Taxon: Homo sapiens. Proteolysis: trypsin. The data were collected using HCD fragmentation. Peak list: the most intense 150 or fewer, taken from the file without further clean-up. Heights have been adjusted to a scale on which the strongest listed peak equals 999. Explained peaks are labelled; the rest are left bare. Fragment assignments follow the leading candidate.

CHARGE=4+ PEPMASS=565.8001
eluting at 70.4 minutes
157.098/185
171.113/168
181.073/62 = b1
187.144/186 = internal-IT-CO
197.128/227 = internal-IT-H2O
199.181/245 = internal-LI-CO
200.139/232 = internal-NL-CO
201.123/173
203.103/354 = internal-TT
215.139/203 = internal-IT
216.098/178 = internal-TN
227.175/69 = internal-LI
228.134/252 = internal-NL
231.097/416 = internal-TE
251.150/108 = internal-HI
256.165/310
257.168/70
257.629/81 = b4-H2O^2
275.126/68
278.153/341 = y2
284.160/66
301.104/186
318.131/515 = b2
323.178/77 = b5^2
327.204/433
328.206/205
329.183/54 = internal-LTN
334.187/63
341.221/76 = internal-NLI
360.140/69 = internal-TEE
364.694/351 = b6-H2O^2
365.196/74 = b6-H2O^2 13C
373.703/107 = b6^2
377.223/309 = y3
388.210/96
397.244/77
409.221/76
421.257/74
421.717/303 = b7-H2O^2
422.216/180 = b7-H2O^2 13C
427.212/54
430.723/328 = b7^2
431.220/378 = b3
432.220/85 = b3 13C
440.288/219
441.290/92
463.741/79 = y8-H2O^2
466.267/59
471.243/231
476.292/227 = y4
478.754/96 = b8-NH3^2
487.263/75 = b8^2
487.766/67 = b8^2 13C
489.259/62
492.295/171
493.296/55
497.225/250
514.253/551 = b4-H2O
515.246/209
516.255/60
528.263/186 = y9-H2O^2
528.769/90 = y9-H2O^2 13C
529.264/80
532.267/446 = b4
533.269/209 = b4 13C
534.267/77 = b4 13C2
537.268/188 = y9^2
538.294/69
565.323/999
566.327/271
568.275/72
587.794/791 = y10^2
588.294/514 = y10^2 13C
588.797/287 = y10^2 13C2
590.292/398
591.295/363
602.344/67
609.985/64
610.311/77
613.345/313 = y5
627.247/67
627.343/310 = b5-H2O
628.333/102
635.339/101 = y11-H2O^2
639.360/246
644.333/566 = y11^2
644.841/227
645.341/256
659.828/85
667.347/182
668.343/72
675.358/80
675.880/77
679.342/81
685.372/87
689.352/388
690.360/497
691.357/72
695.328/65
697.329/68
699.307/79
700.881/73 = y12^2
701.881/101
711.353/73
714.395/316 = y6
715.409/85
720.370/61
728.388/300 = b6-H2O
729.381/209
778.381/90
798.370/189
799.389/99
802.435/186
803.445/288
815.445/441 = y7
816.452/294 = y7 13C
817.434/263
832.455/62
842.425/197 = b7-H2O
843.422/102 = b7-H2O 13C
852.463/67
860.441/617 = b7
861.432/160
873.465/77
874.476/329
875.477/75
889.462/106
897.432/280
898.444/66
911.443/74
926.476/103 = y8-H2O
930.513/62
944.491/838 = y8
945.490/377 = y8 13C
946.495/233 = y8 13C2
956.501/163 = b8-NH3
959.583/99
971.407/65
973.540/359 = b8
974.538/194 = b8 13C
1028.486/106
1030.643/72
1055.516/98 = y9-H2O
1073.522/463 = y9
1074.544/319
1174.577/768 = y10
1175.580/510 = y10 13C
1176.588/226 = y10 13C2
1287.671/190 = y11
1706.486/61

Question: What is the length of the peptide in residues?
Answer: 19 residues.

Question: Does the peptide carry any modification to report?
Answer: Yes, the peptide carries carbamylation on the N-terminus.

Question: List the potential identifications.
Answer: (+43.01)-HHITLTNLITEETTHVVMK (confidence 99%)

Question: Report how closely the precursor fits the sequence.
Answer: Theoretical m/z 565.7993; mass error +1.4 ppm.

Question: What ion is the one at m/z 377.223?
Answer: Ion: y3. m/z: 377.223. Corresponds to the last 3 residues (VMK), charge 1+.